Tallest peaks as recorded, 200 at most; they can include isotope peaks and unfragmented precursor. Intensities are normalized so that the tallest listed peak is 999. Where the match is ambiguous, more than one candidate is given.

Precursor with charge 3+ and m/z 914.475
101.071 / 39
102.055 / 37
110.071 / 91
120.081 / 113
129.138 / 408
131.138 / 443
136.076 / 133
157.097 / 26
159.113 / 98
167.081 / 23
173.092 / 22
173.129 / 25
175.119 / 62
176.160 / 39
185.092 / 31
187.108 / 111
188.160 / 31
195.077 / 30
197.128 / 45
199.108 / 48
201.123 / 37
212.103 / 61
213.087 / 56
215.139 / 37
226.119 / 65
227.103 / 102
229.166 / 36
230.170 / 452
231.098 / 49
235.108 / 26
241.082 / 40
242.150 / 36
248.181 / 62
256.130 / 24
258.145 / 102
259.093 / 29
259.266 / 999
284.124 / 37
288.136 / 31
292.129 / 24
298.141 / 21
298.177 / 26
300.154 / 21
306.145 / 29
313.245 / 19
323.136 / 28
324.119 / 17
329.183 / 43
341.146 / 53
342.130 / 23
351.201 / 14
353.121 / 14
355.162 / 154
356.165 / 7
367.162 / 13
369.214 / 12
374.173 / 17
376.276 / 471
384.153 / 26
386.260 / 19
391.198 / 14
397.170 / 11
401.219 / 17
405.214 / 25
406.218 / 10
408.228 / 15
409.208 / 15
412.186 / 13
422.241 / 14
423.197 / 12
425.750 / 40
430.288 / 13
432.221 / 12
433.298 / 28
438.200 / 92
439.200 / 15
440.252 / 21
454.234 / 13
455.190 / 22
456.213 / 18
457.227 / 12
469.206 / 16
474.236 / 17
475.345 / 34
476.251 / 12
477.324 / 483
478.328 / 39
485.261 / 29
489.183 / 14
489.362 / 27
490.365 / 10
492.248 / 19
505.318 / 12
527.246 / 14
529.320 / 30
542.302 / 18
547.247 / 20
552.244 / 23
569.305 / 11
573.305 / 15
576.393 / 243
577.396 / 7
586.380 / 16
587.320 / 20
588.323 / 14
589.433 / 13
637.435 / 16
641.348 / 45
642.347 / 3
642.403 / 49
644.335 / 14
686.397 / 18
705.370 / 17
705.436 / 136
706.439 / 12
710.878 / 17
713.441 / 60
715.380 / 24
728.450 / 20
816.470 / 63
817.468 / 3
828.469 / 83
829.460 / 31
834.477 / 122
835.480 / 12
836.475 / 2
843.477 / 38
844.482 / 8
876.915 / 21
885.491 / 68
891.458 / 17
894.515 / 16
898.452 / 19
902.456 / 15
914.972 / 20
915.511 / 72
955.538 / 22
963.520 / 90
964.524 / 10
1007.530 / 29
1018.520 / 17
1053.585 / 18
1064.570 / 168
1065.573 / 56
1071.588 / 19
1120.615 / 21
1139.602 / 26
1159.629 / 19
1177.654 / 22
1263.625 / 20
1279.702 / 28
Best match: SVAFSLQYVNPEQTLTEEEVTK[+229.1629] - 0.99
Chemical formula: C119[13C]4H194N27[15N]O42 | Matched intensity: 53% | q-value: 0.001 | Protein: Phenylalanine--tRNA ligase beta subunit (pheT, P17922) | Protein's organism: Bacillus subtilis | Order taken from the database: S1-V2, L6-T14
Ion assignments:
376.276 y1
477.324 y2
576.393 y3
705.436 y4
834.477 y5
963.520 y6
1064.570 y7
1177.654 y8
187.108 b2
258.145 b3
405.214 b4
492.248 b5
816.470 y5-H2O
474.236 b5-H2O
587.320 b6-H2O
715.380 b7-H2O
159.113 a2
288.136 internal AFS-H2O
306.145 internal AFS
323.136 internal NPE-H2O
329.183 internal SLQ
341.146 internal NPE
355.162 internal PEQ
391.198 internal QYV
456.213 internal PEQT
469.206 internal NPEQ
476.251 internal FSLQ
489.183 internal TEEE
101.071 imm Q
102.055 imm E
120.081 imm F
136.076 imm Y
230.170 whole tag
129.138 reporter ion
131.138 reporter ion
356.165 internal PEQ isotope
406.218 b4 isotope
478.328 y2 isotope
577.396 y3 isotope
588.323 b6-H2O isotope
706.439 y4 isotope
817.468 y5-H2O isotope
835.480 y5 isotope
964.524 y6 isotope
1065.573 y7 isotope

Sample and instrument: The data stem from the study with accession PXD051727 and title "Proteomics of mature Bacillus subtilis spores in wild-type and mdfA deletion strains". Species: Bacillus subtilis PY79. Sample details: strain: PY79; material: mature spores; extract: high pH reversed-phase peptide fraction; fraction: 2. Enzymatic digestion was performed using trypsin. Which instrument? Orbitrap Fusion.